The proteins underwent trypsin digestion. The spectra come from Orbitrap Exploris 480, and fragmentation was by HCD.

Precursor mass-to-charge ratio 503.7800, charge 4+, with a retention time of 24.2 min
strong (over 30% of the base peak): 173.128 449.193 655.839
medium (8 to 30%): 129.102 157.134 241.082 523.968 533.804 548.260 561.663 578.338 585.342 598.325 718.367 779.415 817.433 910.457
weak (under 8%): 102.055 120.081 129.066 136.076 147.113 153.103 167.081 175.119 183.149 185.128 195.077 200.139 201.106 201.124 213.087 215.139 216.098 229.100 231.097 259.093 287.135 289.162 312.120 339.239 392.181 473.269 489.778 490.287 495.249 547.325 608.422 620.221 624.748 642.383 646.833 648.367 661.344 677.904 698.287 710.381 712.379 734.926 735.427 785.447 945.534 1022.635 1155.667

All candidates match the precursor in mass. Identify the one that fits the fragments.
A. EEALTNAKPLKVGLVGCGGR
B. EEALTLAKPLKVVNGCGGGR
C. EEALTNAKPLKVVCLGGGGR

A, i.e. EEALTNAKPLKVGLVGCGGR. The number of matched b and y ions is 20 for A, 11 for B and 17 for C.

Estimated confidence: firm
Peaks accounted for: 102.055 [a1] | 175.119 [y1] | 231.097 [a2] | 241.082 [b2-H2O] | 259.093 [b2] | 287.135 [internal TNA] | 289.162 [y3] | 312.120 [b3-H2O] | 339.239 [internal KPL] | 449.193 [y5] | 473.269 [y10++] | 490.287 [y15+++] | 523.968 [y16+++] | 548.260 [y6] | 561.663 [y17+++] | 578.338 [y12++] | 585.342 [y18+++] | 642.383 [y13++] | 661.344 [y7] | 677.904 [y14++] | 718.367 [y8] | 734.926 [y15++] | 735.427 [y15++ 13C] | 785.447 [y16++] | 817.433 [y9] | 945.534 [y10] | 1155.667 [y12]